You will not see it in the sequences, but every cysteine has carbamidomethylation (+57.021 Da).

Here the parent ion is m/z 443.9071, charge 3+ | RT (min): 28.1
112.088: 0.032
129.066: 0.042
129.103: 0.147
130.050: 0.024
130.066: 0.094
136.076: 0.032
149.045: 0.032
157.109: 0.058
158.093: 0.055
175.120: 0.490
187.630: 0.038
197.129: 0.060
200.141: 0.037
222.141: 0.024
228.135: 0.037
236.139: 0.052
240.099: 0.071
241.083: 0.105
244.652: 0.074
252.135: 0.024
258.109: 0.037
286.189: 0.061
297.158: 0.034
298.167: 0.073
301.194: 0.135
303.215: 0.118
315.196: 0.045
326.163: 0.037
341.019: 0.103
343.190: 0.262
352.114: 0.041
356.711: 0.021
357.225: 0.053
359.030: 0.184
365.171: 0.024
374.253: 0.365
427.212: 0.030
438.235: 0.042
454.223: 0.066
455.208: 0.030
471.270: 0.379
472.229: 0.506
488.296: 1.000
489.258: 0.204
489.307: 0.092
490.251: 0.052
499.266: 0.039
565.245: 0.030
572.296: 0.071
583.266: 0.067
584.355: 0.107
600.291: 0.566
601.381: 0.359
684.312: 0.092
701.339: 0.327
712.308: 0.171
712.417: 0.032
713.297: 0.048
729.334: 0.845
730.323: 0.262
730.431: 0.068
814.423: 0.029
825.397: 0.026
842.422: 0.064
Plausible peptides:
  RWEQELNAKR - confident
Mods: none | Calculated monoisotopic mass: 1328.6949 Da | Error: +3.4 ppm | Share of listed intensity explained: 79% | Protein match: Histone-lysine N-methyltransferase SUV39H1 (SUV39H1, O43463) | Location: 130-139 | Organism: Homo sapiens | Observed mass: 1328.699 Da
Fragment assignments:
112.088: 0.032 imm. R-NH3
129.066: 0.042 none
129.103: 0.147 none
130.050: 0.024 none
130.066: 0.094 none
136.076: 0.032 none
149.045: 0.032 none
157.109: 0.058 y1-H2O
158.093: 0.055 y1-NH3
175.120: 0.490 y1
187.630: 0.038 y3²⁺
197.129: 0.060 none
200.141: 0.037 internal AK
222.141: 0.024 none
228.135: 0.037 internal LN
236.139: 0.052 y4-NH3²⁺
240.099: 0.071 internal EQ-H2O
241.083: 0.105 none
244.652: 0.074 y4²⁺
252.135: 0.024 none
258.109: 0.037 internal EQ
286.189: 0.061 y2-NH3
297.158: 0.034 none
298.167: 0.073 none
301.194: 0.135 y5²⁺
303.215: 0.118 y2
315.196: 0.045 a2
326.163: 0.037 b2-NH3
341.019: 0.103 none
343.190: 0.262 b2
352.114: 0.041 none
356.711: 0.021 y6-H2O²⁺
357.225: 0.053 y3-NH3
359.030: 0.184 none
365.171: 0.024 b5²⁺
374.253: 0.365 y3
427.212: 0.030 none
438.235: 0.042 precursor-NH3³⁺
454.223: 0.066 b3-H2O
455.208: 0.030 b3-NH3
471.270: 0.379 y4-NH3
472.229: 0.506 b3
488.296: 1.000 y4
489.258: 0.204 none
489.307: 0.092 none
490.251: 0.052 none
499.266: 0.039 none
565.245: 0.030 none
572.296: 0.071 a4
583.266: 0.067 b4-NH3
584.355: 0.107 y5-NH3
600.291: 0.566 b4
601.381: 0.359 y5
684.312: 0.092 none
701.339: 0.327 a5
712.308: 0.171 b5-NH3
712.417: 0.032 y6-H2O
713.297: 0.048 none
729.334: 0.845 b5
730.323: 0.262 none
730.431: 0.068 y6
814.423: 0.029 a6
825.397: 0.026 b6-NH3
842.422: 0.064 b6

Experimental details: In terms of species, the sample is from Homo sapiens. The digest was prepared with trypsin. Frag. method: HCD.